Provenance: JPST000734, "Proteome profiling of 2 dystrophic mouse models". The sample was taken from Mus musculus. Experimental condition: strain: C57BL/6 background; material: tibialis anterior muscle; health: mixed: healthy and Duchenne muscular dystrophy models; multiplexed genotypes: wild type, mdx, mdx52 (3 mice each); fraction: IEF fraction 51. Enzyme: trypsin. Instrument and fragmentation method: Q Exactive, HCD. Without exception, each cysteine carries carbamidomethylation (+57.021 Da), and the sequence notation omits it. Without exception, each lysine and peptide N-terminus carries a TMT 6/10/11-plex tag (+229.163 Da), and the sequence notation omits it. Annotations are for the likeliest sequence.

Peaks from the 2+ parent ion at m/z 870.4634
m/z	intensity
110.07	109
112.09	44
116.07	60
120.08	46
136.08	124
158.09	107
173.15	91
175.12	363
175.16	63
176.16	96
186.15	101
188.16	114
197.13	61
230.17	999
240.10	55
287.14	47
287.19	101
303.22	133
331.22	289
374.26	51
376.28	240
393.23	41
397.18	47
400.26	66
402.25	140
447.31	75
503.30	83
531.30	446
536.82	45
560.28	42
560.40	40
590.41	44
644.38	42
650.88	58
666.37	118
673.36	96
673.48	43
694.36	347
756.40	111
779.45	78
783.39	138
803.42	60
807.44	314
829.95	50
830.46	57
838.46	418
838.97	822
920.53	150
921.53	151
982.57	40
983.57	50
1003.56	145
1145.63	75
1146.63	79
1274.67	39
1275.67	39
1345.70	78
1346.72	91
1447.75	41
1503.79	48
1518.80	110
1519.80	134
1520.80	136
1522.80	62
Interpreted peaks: 175.12 -> y1, 560.28 -> y4, 673.36 -> y5, 331.22 -> b1, 402.25 -> b2, 531.30 -> b3, 694.36 -> b4, 807.44 -> b5, 920.53 -> b6, 158.09 -> y1-NH3, 287.14 -> y2-NH3, 756.40 -> y6-CH4SO, 982.57 -> y8-CH4SO, 1145.63 -> y9-CH4SO, 1274.67 -> y10-CH4SO, 1345.70 -> y11-CH4SO, 1003.56 -> b7-CH4SO, 303.22 -> a1, 374.26 -> a2, 503.30 -> a3, 666.37 -> a4, 779.45 -> a5, 838.46 -> p-CH4SO²⁺, 112.09 -> imm R-NH3, 136.08 -> imm Y, 230.17 -> tag ion, 838.97 -> p-CH4SO²⁺+i, 921.53 -> b6+i, 1146.63 -> y9-CH4SO+i, 1275.67 -> y10-CH4SO+i, 1346.72 -> y11-CH4SO+i
Ranked matches:
1) TAEYILM[Oxidation]LQQER [0.99]
PTMs: oxidation on M7 | Calculated monoisotopic mass: 1738.9127 Da | Explained intensity: 71% | Backbone bonds with an ion: 9 of 11 | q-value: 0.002 | Source protein: Carbohydrate-responsive element-binding protein (Mlxipl, Q99MZ3) | Location: 708-719 | Precursor neutral mass: 1738.912 Da